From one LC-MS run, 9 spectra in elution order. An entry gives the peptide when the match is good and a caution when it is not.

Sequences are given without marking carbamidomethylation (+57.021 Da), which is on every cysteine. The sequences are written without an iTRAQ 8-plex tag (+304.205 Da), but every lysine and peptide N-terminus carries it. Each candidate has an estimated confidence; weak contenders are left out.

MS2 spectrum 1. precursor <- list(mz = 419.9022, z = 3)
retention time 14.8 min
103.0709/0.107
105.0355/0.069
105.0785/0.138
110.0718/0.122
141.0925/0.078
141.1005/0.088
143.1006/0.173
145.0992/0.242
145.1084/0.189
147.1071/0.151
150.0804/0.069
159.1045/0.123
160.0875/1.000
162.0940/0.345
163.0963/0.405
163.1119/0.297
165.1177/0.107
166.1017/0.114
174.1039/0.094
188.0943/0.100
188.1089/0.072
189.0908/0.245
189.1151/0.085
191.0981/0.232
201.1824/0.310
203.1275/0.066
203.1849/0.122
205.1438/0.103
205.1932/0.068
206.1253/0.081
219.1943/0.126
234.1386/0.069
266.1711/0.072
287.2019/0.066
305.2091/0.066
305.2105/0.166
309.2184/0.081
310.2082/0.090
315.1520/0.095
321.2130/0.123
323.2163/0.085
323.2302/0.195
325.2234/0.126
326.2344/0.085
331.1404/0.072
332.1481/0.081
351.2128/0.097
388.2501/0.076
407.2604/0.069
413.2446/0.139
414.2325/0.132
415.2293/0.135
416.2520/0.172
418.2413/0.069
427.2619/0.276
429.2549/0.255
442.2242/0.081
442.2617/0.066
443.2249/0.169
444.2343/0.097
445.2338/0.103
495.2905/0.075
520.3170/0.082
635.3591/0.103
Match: unidentified

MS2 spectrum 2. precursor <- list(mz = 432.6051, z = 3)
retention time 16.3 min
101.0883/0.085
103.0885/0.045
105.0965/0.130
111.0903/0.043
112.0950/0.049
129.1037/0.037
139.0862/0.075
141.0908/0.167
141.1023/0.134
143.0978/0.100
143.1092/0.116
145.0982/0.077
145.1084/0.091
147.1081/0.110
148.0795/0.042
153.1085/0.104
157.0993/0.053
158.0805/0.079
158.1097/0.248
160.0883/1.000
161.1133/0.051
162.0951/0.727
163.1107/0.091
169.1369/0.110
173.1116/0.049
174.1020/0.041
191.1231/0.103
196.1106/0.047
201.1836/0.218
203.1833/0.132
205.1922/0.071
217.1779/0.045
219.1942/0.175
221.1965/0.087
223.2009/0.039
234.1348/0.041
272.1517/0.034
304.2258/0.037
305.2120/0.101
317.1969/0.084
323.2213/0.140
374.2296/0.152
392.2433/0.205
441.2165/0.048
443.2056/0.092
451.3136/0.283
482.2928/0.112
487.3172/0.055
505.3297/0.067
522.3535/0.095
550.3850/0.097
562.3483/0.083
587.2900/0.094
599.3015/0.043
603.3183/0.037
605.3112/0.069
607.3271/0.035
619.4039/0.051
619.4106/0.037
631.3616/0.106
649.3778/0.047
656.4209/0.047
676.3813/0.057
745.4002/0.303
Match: SIGSPVK, 90%
Formula: C44[13C]14H102N14[15N]2O16
Ion assignments:
* 305.2120 = whole tag
* 392.2433 = b1
* 451.3136 = y1
* 487.3172 = b2-H2O
* 505.3297 = b2
* 550.3850 = y2
* 562.3483 = b3
* 631.3616 = b4-H2O
* 649.3778 = b4

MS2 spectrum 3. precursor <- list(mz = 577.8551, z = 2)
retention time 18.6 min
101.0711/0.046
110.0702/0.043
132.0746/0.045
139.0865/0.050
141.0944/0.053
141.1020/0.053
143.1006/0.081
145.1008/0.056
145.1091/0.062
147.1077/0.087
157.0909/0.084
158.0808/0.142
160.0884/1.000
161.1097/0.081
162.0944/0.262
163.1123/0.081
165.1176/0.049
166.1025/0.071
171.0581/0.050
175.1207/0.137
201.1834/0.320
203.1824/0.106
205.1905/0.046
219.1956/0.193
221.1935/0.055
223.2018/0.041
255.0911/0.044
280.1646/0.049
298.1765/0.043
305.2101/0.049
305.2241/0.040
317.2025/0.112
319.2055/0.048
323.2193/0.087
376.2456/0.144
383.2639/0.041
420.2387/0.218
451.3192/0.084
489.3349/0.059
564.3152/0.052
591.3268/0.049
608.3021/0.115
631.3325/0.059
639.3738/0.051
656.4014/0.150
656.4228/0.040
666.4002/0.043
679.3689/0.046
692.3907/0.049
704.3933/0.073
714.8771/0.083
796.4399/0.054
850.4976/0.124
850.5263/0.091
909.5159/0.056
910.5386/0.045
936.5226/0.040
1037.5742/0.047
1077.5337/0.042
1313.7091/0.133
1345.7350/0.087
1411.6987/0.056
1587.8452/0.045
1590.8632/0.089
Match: no reliable match

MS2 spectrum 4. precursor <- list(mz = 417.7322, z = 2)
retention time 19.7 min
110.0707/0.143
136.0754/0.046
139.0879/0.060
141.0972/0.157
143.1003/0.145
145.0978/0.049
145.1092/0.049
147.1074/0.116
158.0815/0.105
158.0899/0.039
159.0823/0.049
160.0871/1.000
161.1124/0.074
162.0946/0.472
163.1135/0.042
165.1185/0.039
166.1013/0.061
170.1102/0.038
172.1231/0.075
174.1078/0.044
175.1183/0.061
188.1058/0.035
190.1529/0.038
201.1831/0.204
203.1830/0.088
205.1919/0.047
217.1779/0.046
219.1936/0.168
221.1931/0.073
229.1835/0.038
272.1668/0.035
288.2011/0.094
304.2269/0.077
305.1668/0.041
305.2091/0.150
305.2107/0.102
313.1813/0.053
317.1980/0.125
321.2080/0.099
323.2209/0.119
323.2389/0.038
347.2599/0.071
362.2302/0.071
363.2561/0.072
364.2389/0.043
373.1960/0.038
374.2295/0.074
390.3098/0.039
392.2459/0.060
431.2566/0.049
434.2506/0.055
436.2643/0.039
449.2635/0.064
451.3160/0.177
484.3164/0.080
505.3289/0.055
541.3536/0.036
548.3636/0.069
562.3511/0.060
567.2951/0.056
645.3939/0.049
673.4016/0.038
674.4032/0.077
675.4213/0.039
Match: not identified

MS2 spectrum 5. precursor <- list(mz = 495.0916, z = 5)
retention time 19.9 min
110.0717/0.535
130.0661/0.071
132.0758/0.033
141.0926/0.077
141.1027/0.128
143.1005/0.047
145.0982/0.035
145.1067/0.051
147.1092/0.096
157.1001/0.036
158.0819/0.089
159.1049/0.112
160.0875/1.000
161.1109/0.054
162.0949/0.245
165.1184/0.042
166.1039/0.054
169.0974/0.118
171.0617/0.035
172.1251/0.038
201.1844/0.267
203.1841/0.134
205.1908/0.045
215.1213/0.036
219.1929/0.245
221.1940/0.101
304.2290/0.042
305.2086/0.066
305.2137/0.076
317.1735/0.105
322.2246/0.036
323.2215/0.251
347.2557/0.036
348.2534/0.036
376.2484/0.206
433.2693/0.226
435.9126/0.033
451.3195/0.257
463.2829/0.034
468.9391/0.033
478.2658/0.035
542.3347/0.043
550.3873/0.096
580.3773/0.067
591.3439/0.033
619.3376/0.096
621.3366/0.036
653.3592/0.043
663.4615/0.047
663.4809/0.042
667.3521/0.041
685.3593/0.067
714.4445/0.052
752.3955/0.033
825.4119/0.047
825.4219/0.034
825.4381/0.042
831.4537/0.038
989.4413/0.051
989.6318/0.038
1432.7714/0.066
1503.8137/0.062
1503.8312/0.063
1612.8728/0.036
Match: no peptide assigned

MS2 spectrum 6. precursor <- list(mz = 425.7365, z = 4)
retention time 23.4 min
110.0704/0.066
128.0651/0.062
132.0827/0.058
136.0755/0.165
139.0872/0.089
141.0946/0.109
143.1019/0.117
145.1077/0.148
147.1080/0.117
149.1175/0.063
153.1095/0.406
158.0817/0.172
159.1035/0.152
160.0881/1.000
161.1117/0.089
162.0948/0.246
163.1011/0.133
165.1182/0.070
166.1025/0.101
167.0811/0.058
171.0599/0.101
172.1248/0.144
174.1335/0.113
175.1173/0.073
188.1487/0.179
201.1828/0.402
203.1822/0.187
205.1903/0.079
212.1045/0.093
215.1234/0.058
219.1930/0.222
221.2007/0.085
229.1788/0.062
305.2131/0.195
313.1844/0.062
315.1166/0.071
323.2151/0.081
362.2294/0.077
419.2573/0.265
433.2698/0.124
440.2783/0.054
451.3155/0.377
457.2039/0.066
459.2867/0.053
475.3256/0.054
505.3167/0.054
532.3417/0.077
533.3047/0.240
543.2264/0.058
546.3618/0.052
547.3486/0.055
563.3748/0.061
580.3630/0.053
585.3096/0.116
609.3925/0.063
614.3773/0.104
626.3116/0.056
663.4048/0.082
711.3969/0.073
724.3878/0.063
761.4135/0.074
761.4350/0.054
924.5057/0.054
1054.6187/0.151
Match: none found

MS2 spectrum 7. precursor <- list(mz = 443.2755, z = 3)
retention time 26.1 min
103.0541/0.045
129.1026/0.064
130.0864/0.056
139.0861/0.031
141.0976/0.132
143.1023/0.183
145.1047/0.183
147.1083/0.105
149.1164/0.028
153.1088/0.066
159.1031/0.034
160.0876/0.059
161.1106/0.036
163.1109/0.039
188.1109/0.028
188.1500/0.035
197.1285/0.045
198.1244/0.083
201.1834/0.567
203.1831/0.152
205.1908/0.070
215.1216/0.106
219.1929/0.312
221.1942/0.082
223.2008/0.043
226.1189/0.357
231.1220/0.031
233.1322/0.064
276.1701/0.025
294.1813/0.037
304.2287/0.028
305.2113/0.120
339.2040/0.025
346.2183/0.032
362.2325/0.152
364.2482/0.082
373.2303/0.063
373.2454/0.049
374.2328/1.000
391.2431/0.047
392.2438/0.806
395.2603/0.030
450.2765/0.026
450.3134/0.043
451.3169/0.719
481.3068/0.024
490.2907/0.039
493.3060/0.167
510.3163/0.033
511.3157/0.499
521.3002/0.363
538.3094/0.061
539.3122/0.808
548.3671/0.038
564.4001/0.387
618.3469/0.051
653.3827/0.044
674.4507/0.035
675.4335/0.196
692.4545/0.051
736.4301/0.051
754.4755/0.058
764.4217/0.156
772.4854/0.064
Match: SFLAGPK, 35%
Ion assignments:
* 226.1189 = internal AGP
* 305.2113 = whole tag
* 339.2040 = internal LAGP
* 364.2482 = a1
* 392.2438 = b1
* 395.2603 = y5^2+
* 451.3169 = y1
* 511.3157 = a2
* 521.3002 = b2-H2O
* 539.3122 = b2
* 548.3671 = y2
* 772.4854 = y5-NH3

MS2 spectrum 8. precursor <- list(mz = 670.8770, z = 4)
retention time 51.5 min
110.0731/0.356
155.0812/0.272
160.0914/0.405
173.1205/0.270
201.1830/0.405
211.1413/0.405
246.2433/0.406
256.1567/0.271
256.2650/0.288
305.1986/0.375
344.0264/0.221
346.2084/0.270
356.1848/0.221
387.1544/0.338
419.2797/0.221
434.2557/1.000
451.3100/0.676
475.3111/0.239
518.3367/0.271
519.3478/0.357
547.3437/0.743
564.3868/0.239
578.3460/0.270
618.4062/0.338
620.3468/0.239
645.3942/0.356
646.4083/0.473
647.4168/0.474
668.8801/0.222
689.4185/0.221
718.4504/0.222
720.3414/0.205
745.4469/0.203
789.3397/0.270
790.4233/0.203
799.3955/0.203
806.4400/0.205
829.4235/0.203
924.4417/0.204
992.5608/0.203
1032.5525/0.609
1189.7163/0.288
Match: no confident match

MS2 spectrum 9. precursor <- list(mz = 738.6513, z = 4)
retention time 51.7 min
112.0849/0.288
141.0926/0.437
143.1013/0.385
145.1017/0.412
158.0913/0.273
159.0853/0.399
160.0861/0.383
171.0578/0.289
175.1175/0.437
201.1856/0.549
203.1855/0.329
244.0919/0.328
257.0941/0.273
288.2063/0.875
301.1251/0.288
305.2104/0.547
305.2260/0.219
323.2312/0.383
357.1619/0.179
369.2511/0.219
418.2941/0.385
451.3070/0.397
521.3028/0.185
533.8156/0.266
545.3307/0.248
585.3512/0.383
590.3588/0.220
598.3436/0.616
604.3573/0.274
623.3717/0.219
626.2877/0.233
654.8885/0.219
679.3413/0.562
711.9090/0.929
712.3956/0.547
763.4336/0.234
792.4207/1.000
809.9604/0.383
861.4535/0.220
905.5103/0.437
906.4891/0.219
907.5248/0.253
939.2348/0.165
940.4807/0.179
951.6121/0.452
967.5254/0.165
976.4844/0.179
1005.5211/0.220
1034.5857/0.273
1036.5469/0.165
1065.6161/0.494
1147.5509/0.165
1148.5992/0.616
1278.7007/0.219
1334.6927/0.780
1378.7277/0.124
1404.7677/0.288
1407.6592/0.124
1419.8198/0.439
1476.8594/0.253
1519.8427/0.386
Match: KVDNELNPVWNEILEFDLR, 90%
Formula: C120[13C]14H211N33[15N]2O39
Ion assignments:
* 158.0913 = y1-NH3
* 175.1175 = y1
* 288.2063 = y2
* 679.3413 = y5
* 792.4207 = y6
* 905.5103 = y7
* 951.6121 = b3
* 1148.5992 = y9
* 1334.6927 = y10
* 1404.7677 = b7-NH3

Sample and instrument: Material from Mus musculus was analysed. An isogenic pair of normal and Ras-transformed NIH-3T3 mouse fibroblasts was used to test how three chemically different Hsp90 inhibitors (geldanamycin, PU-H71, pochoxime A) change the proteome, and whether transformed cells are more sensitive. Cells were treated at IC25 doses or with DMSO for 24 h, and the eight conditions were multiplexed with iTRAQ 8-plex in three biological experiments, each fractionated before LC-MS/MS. Sample conditions: material: cultured fibroblast cells; time: 24 h treatment; medium: DMEM with 10% fetal bovine serum; mixed in run: normal NIH-3T3 and Ras-transformed NIH-3T3 cells treated with vehicle (DMSO), geldanamycin, PU-H71 or pochoxime A. The proteins underwent trypsin digestion. Recorded on TripleTOF 5600.